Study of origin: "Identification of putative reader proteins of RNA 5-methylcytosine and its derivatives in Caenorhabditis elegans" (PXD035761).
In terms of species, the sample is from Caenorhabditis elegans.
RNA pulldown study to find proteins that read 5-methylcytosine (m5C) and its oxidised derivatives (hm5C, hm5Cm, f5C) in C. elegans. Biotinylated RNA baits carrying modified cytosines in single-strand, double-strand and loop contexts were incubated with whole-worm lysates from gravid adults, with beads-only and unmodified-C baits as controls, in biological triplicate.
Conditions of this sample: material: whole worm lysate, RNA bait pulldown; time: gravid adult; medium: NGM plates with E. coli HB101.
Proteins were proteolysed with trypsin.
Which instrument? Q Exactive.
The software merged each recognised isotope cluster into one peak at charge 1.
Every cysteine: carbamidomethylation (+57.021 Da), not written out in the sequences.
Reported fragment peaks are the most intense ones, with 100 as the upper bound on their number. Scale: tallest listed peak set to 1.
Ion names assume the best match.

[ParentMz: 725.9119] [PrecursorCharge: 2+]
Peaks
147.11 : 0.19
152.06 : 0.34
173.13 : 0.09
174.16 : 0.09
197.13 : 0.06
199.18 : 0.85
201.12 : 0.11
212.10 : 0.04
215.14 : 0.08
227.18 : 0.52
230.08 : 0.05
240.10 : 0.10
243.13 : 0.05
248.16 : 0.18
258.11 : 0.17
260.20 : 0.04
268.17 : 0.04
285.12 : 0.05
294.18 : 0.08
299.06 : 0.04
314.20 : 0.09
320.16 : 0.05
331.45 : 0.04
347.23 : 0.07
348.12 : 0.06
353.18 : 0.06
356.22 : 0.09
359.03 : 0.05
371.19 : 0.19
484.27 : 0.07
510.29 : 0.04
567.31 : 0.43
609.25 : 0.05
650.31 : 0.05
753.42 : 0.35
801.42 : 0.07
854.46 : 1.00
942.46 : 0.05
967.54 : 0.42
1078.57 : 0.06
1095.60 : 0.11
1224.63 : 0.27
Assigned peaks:
147.11 → y1+
248.16 → y2+
347.23 → y3+
510.29 → y4+
567.31 → y5+
753.42 → y7+
854.46 → y8+
967.54 → y9+
1095.60 → y10+
1224.63 → y11+
227.18 → b2+
356.22 → b3+
484.27 → b4+
1078.57 → y10-NH3+
199.18 → a2+
173.13 → internal-VT-CO
197.13 → internal-LT-H2O
201.12 → internal-VT
215.14 → internal-LT
240.10 → internal-EQ-H2O
243.13 → internal-LE
258.11 → internal-EQ
320.16 → internal-VGY
353.18 → internal-LEQ-H2O
371.19 → internal-LEQ
Best match: LLEQLTSVGYVTK [confident, 99%]
Formula: C66H111N15O21 | Calculated monoisotopic mass: 1449.8079 Da | Mass error: +0.9 ppm | Matched intensity: 82% | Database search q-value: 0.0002 | From protein: glucosamine-phosphate N-acetyltransferase (gna-2, G5EC27) | Position in protein: 213-225 | Measured neutral mass: 1449.809 Da | Residues whose order the peaks leave open: S7-V8